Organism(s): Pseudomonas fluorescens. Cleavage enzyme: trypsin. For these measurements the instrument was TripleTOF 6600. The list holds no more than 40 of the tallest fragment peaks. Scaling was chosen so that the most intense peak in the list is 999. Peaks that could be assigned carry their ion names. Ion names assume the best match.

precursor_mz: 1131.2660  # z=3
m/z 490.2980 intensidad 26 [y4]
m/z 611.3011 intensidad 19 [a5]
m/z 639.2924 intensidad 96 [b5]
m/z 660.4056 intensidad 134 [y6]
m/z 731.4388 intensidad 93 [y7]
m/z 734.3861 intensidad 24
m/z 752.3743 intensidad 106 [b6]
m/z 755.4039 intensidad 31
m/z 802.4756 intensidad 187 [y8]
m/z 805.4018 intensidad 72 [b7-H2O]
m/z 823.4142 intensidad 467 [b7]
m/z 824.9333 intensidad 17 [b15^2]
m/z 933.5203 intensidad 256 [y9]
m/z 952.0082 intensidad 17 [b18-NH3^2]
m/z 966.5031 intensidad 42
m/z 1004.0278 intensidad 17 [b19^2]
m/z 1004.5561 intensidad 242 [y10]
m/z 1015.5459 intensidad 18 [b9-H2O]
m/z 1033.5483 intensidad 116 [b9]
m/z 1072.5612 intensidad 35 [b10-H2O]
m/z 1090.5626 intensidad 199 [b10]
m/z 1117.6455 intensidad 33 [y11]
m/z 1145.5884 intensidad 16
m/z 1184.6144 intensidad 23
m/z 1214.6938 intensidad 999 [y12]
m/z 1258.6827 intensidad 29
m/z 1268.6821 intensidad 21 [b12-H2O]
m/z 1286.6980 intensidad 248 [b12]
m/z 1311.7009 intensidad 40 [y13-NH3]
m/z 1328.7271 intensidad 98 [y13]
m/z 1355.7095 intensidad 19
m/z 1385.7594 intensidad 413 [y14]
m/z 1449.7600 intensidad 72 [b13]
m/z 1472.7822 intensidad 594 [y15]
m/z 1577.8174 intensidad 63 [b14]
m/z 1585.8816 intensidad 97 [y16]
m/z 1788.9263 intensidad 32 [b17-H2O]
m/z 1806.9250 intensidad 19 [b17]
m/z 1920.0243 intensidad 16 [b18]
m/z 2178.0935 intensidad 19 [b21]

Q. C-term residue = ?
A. R, that is, arginine.

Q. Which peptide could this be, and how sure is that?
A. EIMQHIAPLGPVYQAGTLSGNPLAMAAGLTTLR [very high]

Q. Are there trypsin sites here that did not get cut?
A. No missed cleavages.

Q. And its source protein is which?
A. Glutamate-1-semialdehyde 2,1-aminomutase (hemL, C3K2K3), residues 281 to 313.